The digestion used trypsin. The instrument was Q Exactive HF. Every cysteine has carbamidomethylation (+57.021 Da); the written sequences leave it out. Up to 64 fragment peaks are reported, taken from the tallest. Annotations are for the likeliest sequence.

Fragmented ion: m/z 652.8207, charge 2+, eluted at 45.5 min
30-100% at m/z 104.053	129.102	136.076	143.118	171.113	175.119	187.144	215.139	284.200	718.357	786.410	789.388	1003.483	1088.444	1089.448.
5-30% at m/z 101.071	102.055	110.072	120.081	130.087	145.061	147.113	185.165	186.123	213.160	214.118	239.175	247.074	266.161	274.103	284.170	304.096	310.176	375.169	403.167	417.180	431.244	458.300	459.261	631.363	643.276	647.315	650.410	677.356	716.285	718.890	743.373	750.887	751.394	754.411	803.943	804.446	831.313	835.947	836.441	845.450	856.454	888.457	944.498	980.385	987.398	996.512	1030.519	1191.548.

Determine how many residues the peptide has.
Length: 12 residues.

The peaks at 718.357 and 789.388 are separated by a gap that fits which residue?
Gap of 71.031 observed, consistent with residue mass 71.037 for alanine (A).

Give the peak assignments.
147.113 is y1; 284.170 is y2; 431.244 is y3; 647.315 is y5; 718.357 is y6; 789.388 is y7; 888.457 is y8; 1003.483 is y9; 1191.548 is y11; 171.113 is b2; 417.180 is b4; 129.102 is y1-H2O; 130.087 is y1-NH3; 266.161 is y2-H2O; 143.118 is a2; 304.096 is internal-GMD; 403.167 is internal-GMDV; 102.055 is E immonium; 104.053 is M immonium; 110.072 is H immonium; 120.081 is F immonium

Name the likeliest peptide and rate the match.
IGMDVAASEFHK
Confidence: firm
Runners-up: none

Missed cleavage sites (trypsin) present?
It has none.

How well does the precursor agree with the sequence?
Taking 652.8188 as the calculated m/z, the error equals +2.9 ppm.

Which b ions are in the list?
b2 and b4.